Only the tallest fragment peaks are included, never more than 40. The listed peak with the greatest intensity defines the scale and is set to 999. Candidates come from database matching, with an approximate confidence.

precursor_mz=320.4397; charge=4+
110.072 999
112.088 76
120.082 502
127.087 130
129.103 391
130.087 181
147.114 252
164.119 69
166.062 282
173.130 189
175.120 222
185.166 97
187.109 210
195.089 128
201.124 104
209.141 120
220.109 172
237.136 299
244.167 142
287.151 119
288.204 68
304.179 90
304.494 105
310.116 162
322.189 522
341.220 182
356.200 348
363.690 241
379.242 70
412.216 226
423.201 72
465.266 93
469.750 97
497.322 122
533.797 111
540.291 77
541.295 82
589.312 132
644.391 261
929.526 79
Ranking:
* LVHGDIFRPPK, confident
Chemical formula: C60H95N17O14; Monoisotopic mass: 1277.7244 Da; Matched intensity: 61%; Organism: Candida albicans; Observed mass: 1277.730 Da; Order not shown by the fragments: L1-V2, G4-D5
Annotation: imm(H) = 110.072; imm(F) = 120.082; y1-H2O = 129.103; y9+++ = 356.200; VH internal = 237.136; y5 = 644.391; y1 = 147.114; y3 = 341.220; y1-NH3 = 130.087; HGD internal = 310.116; y2 = 244.167; HG internal = 195.089; y4 = 497.322; VH-CO internal = 209.141; y9++ = 533.797; a2 = 185.166; y8++ = 465.266; FR internal = 304.179; y8 = 929.526; imm(R-NH3) = 112.088; HGDI internal = 423.201; y6++ = 379.242

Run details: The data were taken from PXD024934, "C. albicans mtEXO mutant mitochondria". The sample was taken from Candida albicans. Sample details: material: isolated mitochondria; extract: FASP trypsin digest. Protein cleavage by trypsin. Instrument: LTQ Orbitrap Elite, HCD.